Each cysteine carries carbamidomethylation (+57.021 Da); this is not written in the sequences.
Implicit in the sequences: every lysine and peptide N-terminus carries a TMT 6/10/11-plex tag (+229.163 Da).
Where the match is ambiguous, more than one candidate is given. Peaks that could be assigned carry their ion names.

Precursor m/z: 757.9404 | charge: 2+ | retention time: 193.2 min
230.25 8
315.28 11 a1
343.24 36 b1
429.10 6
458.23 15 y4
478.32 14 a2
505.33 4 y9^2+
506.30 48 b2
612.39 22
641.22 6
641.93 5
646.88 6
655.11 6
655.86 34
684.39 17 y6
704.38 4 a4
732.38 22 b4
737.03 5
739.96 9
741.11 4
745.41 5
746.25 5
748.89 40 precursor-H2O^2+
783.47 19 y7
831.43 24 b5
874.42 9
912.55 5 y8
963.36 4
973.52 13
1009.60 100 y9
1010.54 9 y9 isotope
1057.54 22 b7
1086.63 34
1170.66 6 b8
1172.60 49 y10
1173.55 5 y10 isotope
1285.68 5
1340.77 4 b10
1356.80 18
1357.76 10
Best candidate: LYPEVPEILGR, 0.99
Calculated mass: 1513.8707 Da
Mass error: -3.0 ppm
Share of listed intensity explained: 68%
Bond coverage: 8 of 10
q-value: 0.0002
Neutral mass: 1513.866 Da
Stretches of unproven order: P6-E7, L9-G10

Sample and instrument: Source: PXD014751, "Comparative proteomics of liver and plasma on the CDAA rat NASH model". Organism of origin: Rattus norvegicus. Rats were fed a choline-deficient L-amino acid-defined (CDAA) diet with cholesterol to induce NASH or a choline-supplemented (CSAA) control diet, and liver and plasma were profiled by TMT proteomics at 12 weeks to find fibrosis-predictive plasma biomarkers. Healthy and diseased animals were distributed equally across TMT plexes, and the results were integrated with liver RNA-Seq and histology. Experimental condition: strain: Han Wistar (RjHan:WI); time: 12 weeks on diet; diet: CDAA and CSAA animals mixed in one TMT plex. The peptides come from proteins digested with trypsin. Instrument and fragmentation method: Orbitrap Fusion Lumos, CID. MS2 resolution: low (0.5 m/z tolerance).